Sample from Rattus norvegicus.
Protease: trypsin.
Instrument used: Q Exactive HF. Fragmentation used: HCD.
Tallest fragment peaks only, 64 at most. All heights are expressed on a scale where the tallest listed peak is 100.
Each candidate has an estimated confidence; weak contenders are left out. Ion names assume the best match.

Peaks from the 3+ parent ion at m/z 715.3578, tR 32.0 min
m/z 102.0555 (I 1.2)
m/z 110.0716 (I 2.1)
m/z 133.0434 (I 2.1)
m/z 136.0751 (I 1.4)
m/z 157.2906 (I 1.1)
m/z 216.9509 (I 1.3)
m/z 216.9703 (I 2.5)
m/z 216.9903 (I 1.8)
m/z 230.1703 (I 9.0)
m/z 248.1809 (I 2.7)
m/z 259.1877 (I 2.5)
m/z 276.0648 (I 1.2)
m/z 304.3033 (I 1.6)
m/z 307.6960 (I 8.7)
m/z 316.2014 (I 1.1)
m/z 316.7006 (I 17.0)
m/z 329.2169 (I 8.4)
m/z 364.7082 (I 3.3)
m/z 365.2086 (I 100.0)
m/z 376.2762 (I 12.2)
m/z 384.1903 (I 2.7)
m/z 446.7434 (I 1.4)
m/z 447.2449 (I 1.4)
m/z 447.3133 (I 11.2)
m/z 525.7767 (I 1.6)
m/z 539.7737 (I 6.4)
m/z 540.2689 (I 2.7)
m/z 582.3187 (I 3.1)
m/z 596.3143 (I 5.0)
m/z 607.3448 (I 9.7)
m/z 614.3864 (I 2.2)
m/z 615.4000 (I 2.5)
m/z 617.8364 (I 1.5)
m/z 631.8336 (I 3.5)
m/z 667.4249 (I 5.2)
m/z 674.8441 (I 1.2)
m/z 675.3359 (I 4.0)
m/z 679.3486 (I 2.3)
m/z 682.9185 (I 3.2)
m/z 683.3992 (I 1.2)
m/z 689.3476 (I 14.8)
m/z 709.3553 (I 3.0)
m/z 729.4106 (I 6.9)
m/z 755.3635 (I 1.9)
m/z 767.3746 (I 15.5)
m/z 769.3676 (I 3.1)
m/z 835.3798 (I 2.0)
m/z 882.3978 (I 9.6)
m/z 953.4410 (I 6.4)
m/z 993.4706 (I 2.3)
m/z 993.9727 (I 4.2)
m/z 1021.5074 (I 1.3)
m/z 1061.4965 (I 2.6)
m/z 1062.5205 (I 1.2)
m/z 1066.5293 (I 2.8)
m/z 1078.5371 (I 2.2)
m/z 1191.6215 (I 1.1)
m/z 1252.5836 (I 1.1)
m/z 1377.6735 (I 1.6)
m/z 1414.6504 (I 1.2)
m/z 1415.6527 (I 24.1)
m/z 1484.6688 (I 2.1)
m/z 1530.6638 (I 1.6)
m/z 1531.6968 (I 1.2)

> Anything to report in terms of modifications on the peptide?
Yes, this peptide carries a TMT 6/10/11-plex tag on the N-terminus, deamidation on N4, carbamidomethylation on C11, carbamidomethylation on C12 and a TMT 6/10/11-plex tag on K14.

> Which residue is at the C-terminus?
K, that is, lysine.

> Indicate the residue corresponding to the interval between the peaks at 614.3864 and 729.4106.
It works out to 115.0242, which fits asparagine (N) with deamidation (residue mass 115.0269).

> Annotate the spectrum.
376.28 = y1 +K[+229.1629], 447.31 = y2 +A, 607.34 = y3 +C[+57.0215], 767.37 = y4 +C[+57.0215], 384.19 = y4++, 882.40 = y5 +D, 953.44 = y6 +A, 1066.53 = y7 +L, 1252.58 = y9 +GE, 1415.65 = y10 +Y, 614.39 = b3 +[+229.1629]-LRD, 307.70 = b3++, 729.41 = b4 +N[+0.9840], 365.21 = b4++, 446.74 = b5++ +Y, 1078.54 = b7 +GE, 539.77 = b7++, 1191.62 = b8 +L, 596.31 = b8++, 631.83 = b9++ +A, 689.35 = b10++ +D, 769.37 = b11++ +C[+57.0215], 709.36 = prec-H2O+++, 276.06 = int DC[+57.0215], 102.06 = imm. E, 133.04 = imm. C(cam), 136.08 = imm. Y, 230.17 = tag ion, 447.24 = b5++ isotope

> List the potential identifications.
#1 [+229.1629]-LRDN[+0.9840]YGELADC[+57.0215]C[+57.0215]AK[+229.1629] (very high, 99%)

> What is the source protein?
Albumin (Alb, P02770), residues 104 to 117.